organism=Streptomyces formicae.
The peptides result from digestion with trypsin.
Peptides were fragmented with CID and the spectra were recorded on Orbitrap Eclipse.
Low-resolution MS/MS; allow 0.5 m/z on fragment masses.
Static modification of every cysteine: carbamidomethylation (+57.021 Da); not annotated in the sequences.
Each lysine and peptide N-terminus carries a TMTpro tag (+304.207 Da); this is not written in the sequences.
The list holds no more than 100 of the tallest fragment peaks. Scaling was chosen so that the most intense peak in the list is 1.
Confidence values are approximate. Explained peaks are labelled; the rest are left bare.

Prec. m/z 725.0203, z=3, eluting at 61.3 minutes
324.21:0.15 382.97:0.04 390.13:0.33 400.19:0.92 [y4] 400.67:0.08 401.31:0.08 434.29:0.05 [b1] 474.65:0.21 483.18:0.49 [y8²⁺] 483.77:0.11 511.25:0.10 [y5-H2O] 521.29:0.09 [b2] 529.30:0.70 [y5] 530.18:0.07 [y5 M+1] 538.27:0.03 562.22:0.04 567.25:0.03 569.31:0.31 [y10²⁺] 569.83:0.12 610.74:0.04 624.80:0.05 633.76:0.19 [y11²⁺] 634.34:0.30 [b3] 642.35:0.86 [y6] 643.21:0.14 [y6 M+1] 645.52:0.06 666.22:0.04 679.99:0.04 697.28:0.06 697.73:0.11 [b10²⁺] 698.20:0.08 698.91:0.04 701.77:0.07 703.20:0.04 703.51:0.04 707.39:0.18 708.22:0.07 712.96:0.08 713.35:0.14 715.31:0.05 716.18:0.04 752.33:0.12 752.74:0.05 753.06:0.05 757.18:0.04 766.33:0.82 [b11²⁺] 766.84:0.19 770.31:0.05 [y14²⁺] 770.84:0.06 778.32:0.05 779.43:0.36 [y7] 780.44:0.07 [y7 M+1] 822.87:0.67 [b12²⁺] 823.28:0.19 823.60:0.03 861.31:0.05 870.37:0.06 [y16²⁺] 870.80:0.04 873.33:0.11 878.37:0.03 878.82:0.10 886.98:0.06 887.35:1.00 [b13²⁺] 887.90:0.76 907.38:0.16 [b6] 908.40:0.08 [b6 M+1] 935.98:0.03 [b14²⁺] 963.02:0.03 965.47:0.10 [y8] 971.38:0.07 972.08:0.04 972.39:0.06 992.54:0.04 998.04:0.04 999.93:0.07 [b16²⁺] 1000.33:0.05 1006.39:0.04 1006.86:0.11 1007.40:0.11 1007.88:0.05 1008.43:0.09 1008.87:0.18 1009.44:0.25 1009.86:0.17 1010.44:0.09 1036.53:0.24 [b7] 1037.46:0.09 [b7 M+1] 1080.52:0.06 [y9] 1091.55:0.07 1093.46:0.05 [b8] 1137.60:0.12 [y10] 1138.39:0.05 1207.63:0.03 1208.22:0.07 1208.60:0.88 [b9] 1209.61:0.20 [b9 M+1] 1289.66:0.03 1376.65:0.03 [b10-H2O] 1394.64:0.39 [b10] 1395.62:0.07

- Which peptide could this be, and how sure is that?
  {"ESLSGEEGDWHLEPAGR": 0.99}

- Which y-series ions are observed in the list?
  y4, y5, y6, y7, y8, y9, y10, y11, y14 and y16.

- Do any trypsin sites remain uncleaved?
  Missed cleavages: none.